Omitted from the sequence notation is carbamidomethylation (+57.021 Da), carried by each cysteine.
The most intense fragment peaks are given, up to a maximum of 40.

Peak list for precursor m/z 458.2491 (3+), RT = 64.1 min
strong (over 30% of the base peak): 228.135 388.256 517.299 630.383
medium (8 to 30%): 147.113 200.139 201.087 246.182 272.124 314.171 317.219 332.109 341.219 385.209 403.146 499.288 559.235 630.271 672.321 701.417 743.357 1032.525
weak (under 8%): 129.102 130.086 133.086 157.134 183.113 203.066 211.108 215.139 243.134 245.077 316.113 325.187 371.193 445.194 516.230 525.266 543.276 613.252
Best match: INISDEAIEAAVK
Est. probability: 0.99
PTMs: none
Calculated monoisotopic mass: 1371.7246 Da
Share of listed intensity explained: 90%
Backbone bonds with an ion: 10 of 12
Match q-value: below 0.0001
Taxon: Staphylococcus aureus
Precursor neutral mass: 1371.725 Da
Matched peaks: 517.30 (y5) | 630.38 (y6) | 228.14 (b2) | 388.26 (y4) | 272.12 (internal EAA) | 499.29 (y5-H2O) | 246.18 (y2) | 147.11 (y1) | 317.22 (y3) | 701.42 (y7) | 314.17 (internal EAI) | 200.14 (a2) | 743.36 (b7) | 385.21 (internal AIEA) | 341.22 (b3) | 1032.53 (y10) | 672.32 (b6) | 332.11 (internal SDE) | 403.15 (internal SDEA) | 201.09 (internal EA) | 129.10 (y1-H2O) | 243.13 (internal IE) | 371.19 (internal EAAV) | 543.28 (b5) | 130.09 (y1-NH3) | 445.19 (internal ISDE) | 203.07 (internal SD) | 215.14 (internal IE-CO) | 211.11 (b2-NH3) | 245.08 (internal DE) | 525.27 (b5-H2O) | 316.11 (internal DEA)

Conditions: Origin (species): Staphylococcus aureus. Enzyme used for proteolysis: trypsin. Instrument for these spectra: Orbitrap Fusion Lumos.